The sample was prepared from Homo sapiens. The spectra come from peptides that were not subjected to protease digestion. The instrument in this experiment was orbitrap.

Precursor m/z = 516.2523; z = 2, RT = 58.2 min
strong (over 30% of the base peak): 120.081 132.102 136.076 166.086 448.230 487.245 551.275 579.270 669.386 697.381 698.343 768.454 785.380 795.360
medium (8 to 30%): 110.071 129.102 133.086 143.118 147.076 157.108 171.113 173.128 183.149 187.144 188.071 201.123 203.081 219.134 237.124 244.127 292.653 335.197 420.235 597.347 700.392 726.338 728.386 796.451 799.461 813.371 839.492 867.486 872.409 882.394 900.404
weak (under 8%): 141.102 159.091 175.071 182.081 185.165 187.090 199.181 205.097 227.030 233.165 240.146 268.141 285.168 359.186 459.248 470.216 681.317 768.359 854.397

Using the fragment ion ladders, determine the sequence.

From precursor m/z 516.2523 and charge 2+, the neutral mass comes to 1030.490 Da.

Take a proton (1.007) as the start and read the b series from the N-terminus:
b2 285.168: +284.161 = maybe Q + R; order not shown
b3 448.230: +163.062 = Y
b4 579.270: +131.040 = M
b5 726.338: +147.068 = F
b6 813.371: +87.033 = S
b7 900.404: +87.033 = S
Mass difference, last b ion to MH+ minus H2O: 113.08 = L/I

Combined: <gap 284.161>YMFSSL. These steps give only the mass of each gap. Any L could be I.

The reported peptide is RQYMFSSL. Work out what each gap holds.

The gap of 284.161 is RQ, calculated 284.160.
Calculated mass 1030.491 Da; observed 1030.490 Da.

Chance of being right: 0.99
Interpreted peaks: 120.08 immonium F, 132.10 y_1, 136.08 immonium Y, 201.12 y_2-18, 219.13 y_2, 268.14 b_2-17, 285.17 b_2, 420.24 a_3, 448.23 b_3, 551.28 a_4, 579.27 b_4, 698.34 a_5, 726.34 b_5, 785.38 a_6, 795.36 b_6-18, 813.37 b_6, 872.41 a_7, 882.39 b_7-18, 900.40 b_7